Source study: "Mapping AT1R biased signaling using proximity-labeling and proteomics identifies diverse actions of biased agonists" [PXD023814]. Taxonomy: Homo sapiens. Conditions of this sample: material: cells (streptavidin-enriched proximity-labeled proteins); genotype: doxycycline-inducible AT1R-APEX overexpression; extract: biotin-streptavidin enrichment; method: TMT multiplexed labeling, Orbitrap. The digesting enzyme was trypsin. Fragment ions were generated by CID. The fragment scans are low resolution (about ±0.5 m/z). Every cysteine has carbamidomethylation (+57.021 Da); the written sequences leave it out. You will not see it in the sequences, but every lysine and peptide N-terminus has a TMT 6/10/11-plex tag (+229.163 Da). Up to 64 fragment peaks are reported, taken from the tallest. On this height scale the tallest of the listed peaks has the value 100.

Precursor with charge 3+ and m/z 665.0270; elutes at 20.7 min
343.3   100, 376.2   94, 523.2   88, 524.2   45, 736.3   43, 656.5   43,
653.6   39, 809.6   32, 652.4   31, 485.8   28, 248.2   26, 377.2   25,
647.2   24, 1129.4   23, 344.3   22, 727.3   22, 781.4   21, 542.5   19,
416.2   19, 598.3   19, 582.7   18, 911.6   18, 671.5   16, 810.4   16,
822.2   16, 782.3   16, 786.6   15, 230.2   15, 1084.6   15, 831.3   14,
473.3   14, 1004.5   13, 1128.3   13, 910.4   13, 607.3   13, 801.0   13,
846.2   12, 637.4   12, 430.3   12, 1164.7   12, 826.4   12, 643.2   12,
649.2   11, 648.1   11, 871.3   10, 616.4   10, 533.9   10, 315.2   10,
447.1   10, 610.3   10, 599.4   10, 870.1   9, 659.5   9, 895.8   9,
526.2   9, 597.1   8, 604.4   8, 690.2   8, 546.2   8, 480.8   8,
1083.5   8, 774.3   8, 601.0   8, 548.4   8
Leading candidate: IPGTSNNGLEEEFK (very strong)
Modifications: only the fixed ones | Chemical formula: C82[13C]8H143N19[15N]2O29 | Precursor error: +1.1 ppm | Bond coverage: 8 of 13 | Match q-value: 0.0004 | Protein match: Receptor-type tyrosine-protein phosphatase alpha (PTPRA, P18433) | Organism: Homo sapiens | Measured neutral mass: 1992.059 Da | Order not fixed by the main ion series: P2-T4, S5-G8
Annotation: b1+ = 343.3, y1+ = 376.2, y2+ = 523.2, b12++ = 736.3, b13++ = 809.6, y3+ = 652.4, b8++ = 485.8, y1+ 13C = 377.2, y4+ = 781.4, b9++ = 542.5, b4+ = 598.3, b11++ = 671.5, y5+ = 910.4, b10++ = 607.3, a1+ = 315.2, b4+ 13C = 599.4, b9+ = 1083.5